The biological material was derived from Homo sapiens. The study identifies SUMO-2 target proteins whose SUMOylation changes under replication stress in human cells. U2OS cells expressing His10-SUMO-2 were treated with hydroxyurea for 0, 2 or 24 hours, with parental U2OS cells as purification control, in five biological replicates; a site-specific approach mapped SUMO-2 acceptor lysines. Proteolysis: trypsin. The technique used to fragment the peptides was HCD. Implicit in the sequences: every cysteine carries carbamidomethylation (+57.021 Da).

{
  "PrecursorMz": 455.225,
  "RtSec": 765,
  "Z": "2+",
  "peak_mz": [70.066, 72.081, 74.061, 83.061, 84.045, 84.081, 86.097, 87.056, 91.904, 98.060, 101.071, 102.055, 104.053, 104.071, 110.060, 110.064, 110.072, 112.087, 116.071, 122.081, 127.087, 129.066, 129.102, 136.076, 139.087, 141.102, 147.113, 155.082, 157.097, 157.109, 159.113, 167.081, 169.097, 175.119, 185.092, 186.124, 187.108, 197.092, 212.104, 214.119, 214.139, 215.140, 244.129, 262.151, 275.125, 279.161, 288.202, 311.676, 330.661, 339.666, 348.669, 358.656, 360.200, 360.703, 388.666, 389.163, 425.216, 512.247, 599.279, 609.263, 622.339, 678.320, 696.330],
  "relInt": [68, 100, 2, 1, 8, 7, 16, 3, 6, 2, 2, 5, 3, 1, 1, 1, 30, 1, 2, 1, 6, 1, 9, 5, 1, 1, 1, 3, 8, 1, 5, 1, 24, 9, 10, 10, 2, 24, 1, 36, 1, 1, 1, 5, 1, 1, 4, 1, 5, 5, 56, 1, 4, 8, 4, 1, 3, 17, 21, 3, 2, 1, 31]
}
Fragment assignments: [(70.07, "immonium P"), (72.08, "immonium V"), (87.06, "immonium N"), (112.09, "immonium R-NH3"), (136.08, "immonium Y"), (157.10, "int. PS-CO"), (157.11, "y1-H2O"), (167.08, "int. PS-H2O"), (175.12, "y1"), (185.09, "int. PS"), (186.12, "a2"), (197.09, "b2-NH3"), (212.10, "int. NP"), (214.12, "b2"), (262.15, "y2"), (339.67, "y6-H2O^2+"), (348.67, "y6^2+"), (425.22, "y3"), (512.25, "y4"), (599.28, "y5"), (678.32, "y6-H2O"), (696.33, "y6")]
Peptide: VNPSSYSR 0.99
Modifications: none
Formula: C38H60N12O14
Monoisotopic mass: 908.4352 Da
Share of listed intensity explained: 70%
Protein match: Zinc finger protein 280D (ZNF280D, Q6N043)
Position in protein: 64-71
Taxon: Homo sapiens